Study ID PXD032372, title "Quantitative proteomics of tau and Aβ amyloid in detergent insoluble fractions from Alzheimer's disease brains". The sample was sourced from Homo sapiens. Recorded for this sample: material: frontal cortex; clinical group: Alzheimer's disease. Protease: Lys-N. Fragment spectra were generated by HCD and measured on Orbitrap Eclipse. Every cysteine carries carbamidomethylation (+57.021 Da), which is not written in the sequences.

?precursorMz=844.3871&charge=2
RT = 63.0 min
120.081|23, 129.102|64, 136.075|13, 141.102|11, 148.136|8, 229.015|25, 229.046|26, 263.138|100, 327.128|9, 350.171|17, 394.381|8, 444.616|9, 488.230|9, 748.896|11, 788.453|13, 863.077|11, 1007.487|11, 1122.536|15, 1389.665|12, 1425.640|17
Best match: KGISCM[Oxidation]NTTLSESPF (60%); alternatively other (40%)
Peak identities:
* 120.081 = imm F
* 263.138 = y2
* 350.171 = y3
* 1122.536 = b10
* 1425.640 = b13